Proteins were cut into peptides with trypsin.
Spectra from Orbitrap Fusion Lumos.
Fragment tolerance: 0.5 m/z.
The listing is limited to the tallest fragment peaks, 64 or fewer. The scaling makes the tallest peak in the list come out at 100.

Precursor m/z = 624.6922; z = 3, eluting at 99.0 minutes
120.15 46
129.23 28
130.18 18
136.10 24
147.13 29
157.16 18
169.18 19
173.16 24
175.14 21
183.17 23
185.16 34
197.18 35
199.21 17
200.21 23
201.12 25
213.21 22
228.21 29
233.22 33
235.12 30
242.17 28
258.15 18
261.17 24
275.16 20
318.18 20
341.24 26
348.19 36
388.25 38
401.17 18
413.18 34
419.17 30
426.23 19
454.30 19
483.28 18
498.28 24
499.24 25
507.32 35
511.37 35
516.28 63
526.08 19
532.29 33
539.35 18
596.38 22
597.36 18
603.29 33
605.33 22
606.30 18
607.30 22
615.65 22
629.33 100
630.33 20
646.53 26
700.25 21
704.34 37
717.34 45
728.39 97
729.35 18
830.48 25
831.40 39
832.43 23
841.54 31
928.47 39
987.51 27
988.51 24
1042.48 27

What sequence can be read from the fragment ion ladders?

The precursor, m/z 624.6922 with charge state 3+, has neutral mass 1871.055 Da.

In the y series, reading runs from the C-terminus and begins at water plus a proton (19.018):
y1 147.13: +128.11 = K/Q
y2 275.16: +128.03 = K/Q
y3 388.25: +113.09 = L/I
y4 516.28: +128.03 = K/Q
y5 629.33: +113.05 = L/I
y6 728.39: +99.06 = V
y7 841.54: +113.15 = L/I
y8 928.47: +86.93 = S
y9 1042.48: +114.01 = N
Mass difference, last y ion to MH+: 829.58 = a gap, left open

For the b series, read from the N-terminus and start from a proton (1.007):
b2 235.12: +234.11 = a gap (could be A + Y, or F + S, or H + P, or M(+15.99) + S, in either order)
b3 348.19: +113.07 = L/I
b4 419.17: +70.98 = A
b5 532.29: +113.12 = L/I
b6 603.29: +71.00 = A
b7 717.34: +114.05 = N
b8 830.48: +113.14 = L/I

Sequence with mass gaps: (234.11 Da)LALANLNSLVL(K/Q)L(K/Q)(K/Q). L stands for leucine or isoleucine, which have the same mass.

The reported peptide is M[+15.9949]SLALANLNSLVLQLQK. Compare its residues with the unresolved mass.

The gap of 234.11 is M[+15.9949]S, calculated 234.067.
Calculated mass 1871.055 Da; observed 1871.055 Da.

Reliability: 99%
Interpreted peaks:
- y5, 629.33
- y6, 728.39
- y4, 516.28
- a1, 120.15
- b7, 717.34
- y8, 928.47
- y3, 388.25
- b3, 348.19
- b10-H2O²⁺, 507.32
- b6, 603.29
- b5, 532.29
- y7, 841.54
- b2, 235.12
- b4, 419.17
- y1, 147.13
- y9, 1042.48
- b8, 830.48
- y4-NH3, 499.24
- y4-H2O, 498.28
- y5 13C, 630.33
- y2, 275.16
- b4-H2O, 401.17
- y2-NH3, 258.15
- y6 13C, 729.35